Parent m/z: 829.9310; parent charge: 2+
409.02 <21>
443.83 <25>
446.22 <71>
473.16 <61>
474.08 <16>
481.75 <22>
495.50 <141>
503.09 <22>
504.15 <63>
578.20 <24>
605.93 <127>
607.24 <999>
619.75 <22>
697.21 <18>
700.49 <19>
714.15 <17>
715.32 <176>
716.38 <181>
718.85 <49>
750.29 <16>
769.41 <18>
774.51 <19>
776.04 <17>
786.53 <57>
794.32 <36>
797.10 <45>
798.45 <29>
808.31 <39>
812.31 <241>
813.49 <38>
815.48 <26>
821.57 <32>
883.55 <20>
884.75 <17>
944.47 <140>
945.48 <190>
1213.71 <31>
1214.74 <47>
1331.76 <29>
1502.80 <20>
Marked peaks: 812.31: b6-NH3 or y7-H2O, 715.32: y6, 944.47: b7, 446.22: y3, 1213.71: b10, 700.49: b5
Sequence: [TMT6plex]-VSQGVEDGPDTK[Acetyl]R, probable
Precursor error: +0.0 ppm | From protein: SUMO-activating enzyme subunit 1 (SAE1, Q9UBE0) | Location: 184-196 | Organism: Homo sapiens | Precursor neutral mass: 1657.847 Da

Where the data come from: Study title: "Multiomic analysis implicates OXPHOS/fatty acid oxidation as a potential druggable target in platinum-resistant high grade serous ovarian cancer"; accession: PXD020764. This sample is of Homo sapiens origin. Sample details: material: cells; health: high grade serous ovarian cancer; extract: acetyl-lysine peptide enrichment (acetylome); multiplexed conditions: cell line pairs (platinum-sensitive and resistant), carboplatin 8 h, 24 h or vehicle, plus bridge channel. The sample was digested using trypsin. How were the spectra acquired? On Orbitrap Fusion, using CID. Expect fragment mass errors of up to 0.5 m/z.